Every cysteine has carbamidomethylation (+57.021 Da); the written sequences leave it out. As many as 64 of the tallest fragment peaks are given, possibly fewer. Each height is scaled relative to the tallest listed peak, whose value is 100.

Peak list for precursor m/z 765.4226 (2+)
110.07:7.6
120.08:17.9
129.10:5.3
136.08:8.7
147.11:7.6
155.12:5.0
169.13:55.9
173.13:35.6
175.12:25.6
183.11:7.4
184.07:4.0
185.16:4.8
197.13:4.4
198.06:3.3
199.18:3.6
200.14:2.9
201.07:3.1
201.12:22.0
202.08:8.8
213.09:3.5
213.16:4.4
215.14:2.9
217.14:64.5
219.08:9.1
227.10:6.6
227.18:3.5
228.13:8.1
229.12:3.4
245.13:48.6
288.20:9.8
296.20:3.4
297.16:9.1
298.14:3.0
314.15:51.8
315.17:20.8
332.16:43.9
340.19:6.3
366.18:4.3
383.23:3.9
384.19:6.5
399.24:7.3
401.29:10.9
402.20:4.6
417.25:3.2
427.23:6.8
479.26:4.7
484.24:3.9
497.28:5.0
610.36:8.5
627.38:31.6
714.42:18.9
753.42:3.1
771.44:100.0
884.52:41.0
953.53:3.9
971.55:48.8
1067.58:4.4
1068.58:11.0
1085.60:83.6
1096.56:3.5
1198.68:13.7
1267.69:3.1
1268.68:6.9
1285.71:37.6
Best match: LMSINSLGSPEILR, probability 99%
Mods: none | Formula: C66H116N18O21S | Calculated monoisotopic mass: 1528.8283 Da | Precursor mass error: +1.5 ppm | Intensity explained: 81% | Bond coverage: 11 of 13 | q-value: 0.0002 | Taxon: Caenorhabditis elegans | Order taken from the database: L1-M2, P10-E11
Annotated peaks:
mz,ion
175.12,y1
288.20,y2
401.29,y3
627.38,y5
714.42,y6
771.44,y7
884.52,y8
971.55,y9
1085.60,y10
1198.68,y11
1285.71,y12
245.13,b2
332.16,b3
610.36,y5-NH3
953.53,y9-H2O
1067.58,y10-H2O
1068.58,y10-NH3
1268.68,y12-NH3
314.15,b3-H2O
427.23,b4-H2O
217.14,a2
173.13,internal SI-CO
183.11,internal SI-H2O
184.07,internal NS-H2O
199.18,internal IL-CO
200.14,internal IN-CO
201.07,internal MS-H2O
201.12,internal SI
202.08,internal NS
219.08,internal MS
227.10,internal PE
227.18,internal IL
228.13,internal IN
297.16,internal SIN-H2O
315.17,internal SIN
340.19,internal PEI
402.20,internal SINS

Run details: Organisms in this study: Caenorhabditis elegans and Homo sapiens. Peptides were generated by digestion with trypsin. The instrument was Q Exactive HF, and the fragmentation method was HCD.